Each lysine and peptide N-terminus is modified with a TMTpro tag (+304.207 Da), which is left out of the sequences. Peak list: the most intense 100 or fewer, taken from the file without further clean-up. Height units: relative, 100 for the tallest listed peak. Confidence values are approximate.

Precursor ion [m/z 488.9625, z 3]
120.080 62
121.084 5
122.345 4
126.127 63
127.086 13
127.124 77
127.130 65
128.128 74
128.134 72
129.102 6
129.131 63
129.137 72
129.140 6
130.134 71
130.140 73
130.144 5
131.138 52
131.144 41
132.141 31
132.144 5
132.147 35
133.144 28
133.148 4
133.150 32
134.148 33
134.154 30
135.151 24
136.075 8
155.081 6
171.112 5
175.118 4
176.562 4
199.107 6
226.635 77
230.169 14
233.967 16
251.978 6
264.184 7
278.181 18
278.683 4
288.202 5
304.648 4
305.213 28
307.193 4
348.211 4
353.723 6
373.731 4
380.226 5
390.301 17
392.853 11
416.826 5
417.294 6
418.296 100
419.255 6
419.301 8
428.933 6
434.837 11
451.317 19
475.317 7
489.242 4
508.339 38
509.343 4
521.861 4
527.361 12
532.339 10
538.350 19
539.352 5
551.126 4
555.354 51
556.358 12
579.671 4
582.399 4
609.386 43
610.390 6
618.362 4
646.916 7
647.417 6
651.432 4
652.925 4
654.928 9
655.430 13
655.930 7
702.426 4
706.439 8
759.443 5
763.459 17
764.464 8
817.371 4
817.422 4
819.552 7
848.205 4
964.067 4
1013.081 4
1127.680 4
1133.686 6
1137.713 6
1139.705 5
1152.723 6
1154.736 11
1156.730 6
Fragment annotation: imm F (120.080) | imm F isotope (121.084) | tag reporter (126.127) | int(GP-28) (127.086) | tag reporter (127.124) | tag reporter (127.130) | tag reporter (128.128) | tag reporter (128.134) | tag reporter (129.131) | tag reporter (129.137) | tag reporter (129.140) | tag reporter (130.134) | tag reporter (130.140) | tag reporter (130.144) | tag reporter (131.138) | tag reporter (131.144) | tag reporter (132.141) | tag reporter (132.144) | tag reporter (132.147) | tag reporter (133.144) | tag reporter (133.148) | tag reporter (133.150) | tag reporter (134.148) | tag reporter (134.154) | tag reporter (135.151) | int(GP) (155.081) | int(PT-28) (171.112) | int(PT) (199.107) | b2^2+ (278.181) | b2^2+ isotope (278.683) | cleaved tag (305.213) | y4^2+ (353.723) | b4^2+ (380.226) | a1 (390.301) | b1 (418.296) | b1 isotope (419.301) | y1 (451.317) | y2 (508.339) | y2 isotope (509.343) | a2 (527.361) | b2 (555.354) | b2 isotope (556.358) | y3 (609.386) | y3 isotope (610.390) | b3 (702.426) | y4 (706.439) | b4 (759.443) | y5 (763.459) | y5 isotope (764.464)
Peptide candidates: {"IHFGPTGK": "99%"}
Mods: only the fixed ones | Formula: C56[13C]14H111N13[15N]4O16 | Error: -6.1 ppm | Intensity explained: 79% | Protein: Myosin-7B (Myh7b, A2AQP0) | Protein positions: 253-260 | Observed mass: 1463.866 Da | Stretches of unproven order: none

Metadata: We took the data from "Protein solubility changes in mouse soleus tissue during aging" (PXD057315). Biological source: Mus musculus. Conditions of this sample: run type: fraction series; material: soleus muscle; fraction: 30. enzyme=trypsin. Instrument and fragmentation method: Orbitrap Exploris 480, HCD.